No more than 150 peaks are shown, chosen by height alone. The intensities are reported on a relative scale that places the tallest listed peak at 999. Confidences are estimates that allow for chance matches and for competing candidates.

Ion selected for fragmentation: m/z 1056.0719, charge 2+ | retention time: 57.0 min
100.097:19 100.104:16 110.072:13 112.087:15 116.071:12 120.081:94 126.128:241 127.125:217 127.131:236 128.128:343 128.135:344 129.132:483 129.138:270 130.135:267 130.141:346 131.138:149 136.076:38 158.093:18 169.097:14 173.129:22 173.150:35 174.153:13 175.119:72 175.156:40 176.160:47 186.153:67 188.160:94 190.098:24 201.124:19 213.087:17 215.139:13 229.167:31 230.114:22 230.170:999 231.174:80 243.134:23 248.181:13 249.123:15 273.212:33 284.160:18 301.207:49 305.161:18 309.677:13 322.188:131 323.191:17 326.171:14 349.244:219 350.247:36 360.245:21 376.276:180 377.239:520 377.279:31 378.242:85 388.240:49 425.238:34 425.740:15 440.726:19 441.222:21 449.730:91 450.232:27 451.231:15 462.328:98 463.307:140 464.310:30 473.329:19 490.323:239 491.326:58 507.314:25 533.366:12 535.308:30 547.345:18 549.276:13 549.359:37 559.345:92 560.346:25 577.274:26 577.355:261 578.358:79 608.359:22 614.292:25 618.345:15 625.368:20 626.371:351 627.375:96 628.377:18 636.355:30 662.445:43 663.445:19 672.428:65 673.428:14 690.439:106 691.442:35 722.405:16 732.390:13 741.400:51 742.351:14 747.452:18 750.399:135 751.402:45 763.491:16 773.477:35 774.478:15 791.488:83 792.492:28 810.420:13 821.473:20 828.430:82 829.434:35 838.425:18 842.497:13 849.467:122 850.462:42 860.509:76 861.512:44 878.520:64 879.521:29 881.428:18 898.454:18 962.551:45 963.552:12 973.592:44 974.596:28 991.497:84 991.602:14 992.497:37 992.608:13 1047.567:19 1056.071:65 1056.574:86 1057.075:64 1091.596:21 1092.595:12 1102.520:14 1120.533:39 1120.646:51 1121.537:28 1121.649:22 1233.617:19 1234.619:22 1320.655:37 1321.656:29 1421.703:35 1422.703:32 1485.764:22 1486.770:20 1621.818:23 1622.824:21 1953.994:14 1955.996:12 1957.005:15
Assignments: imm. F (120.081), reporter ion (126.128), reporter ion (127.125), reporter ion (127.131), reporter ion (128.128), reporter ion (128.135), reporter ion (129.132), reporter ion (129.138), reporter ion (130.135), reporter ion (130.141), reporter ion (131.138), imm. Y (136.076), internal IS-CO (173.129), internal IS (201.124), internal LT (215.139), intact tag (230.170), intact tag isotope (231.174), internal LE (243.134), a1+ (349.244), a1+ isotope (350.247), y1+ (376.276), b1+ (377.239), y1+ isotope (377.279), b1+ isotope (378.242), a2+ (462.328), y2+ (463.307), y2+ isotope (464.310), b2+ (490.323), b2+ isotope (491.326), a3+ (549.359), b3-H2O+ (559.345), b3-H2O+ isotope (560.346), b3+ (577.355), b3+ isotope (578.358), y3-H2O+ (608.359), y3+ (626.371), y3+ isotope (627.375), y3+ 2nd isotope (628.377), a4+ (662.445), a4+ isotope (663.445), b4-H2O+ (672.428), b4-H2O+ isotope (673.428), b4+ (690.439), b4+ isotope (691.442), y4+ (741.400), a5+ (763.491), b5-H2O+ (773.477), b5-H2O+ isotope (774.478), b5+ (791.488), b5+ isotope (792.492), y5-H2O+ (810.420), y5+ (828.430), y5+ isotope (829.434), b6-H2O+ (860.509), b6-H2O+ isotope (861.512), b6+ (878.520), b6+ isotope (879.521), b7-H2O+ (973.592), b7-H2O+ isotope (974.596), y6+ (991.497), b7+ (991.602), y6+ isotope (992.497), b7+ isotope (992.608), prec++ (1056.071), prec++ isotope (1056.574), prec++ 2nd isotope (1057.075), y7-H2O+ (1102.520), y7+ (1120.533), b8+ (1120.646), y7+ isotope (1121.537), b8+ isotope (1121.649), y8+ (1233.617), y8+ isotope (1234.619), y9+ (1320.655), y9+ isotope (1321.656), y10+ (1421.703), y10+ isotope (1422.703), b11+ (1485.764), b11+ isotope (1486.770), y12+ (1621.818), y12+ isotope (1622.824)
Peptide: [+229.1629]-FISLTSLEYSDYSK[+229.1629]
Chance of being right: 99%
PTMs: a TMT 6/10/11-plex tag on the N-terminus and a TMT 6/10/11-plex tag on K14 | Elemental formula: C92[13C]8H153N17[15N]2O30 | Theoretical neutral mass: 2110.1240 Da | Matched intensity: 80% | Bonds covered: 13 of 13 | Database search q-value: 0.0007 | Source protein: Translation initiation factor eIF2B subunit alpha (Eif2b1, Q99LC8) | Residues: 75-88 | Protein's organism: Mus musculus | Order not fixed by the main ion series: none
Likely co-fragmented peptide: [+229.1629]-ASFTNVIETQFTVSGLTEDQRYEFR, charge 3, m/z 1056.53; its peaks: y1+ (175.119), y2+ (322.188), b2+ (388.240), y3+ (451.231), b3+ (535.308), y4+ (614.292), b4+ (636.355), b5+ (750.399), b6+ (849.467), y6+ (898.454), b7+ (962.551), b8+ (1091.596)

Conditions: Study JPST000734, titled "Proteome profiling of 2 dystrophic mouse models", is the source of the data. The sample derives from Mus musculus. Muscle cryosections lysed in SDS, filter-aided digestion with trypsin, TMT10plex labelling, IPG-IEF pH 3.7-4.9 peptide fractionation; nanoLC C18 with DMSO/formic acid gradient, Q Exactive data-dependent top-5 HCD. Recorded for this sample: strain: C57BL/6 background; material: tibialis anterior muscle; health: mixed: healthy and Duchenne muscular dystrophy models; multiplexed genotypes: wild type, mdx, mdx52 (3 mice each); fraction: IEF fraction 41. Proteins were subjected to digestion with trypsin. Setup: Q Exactive, HCD.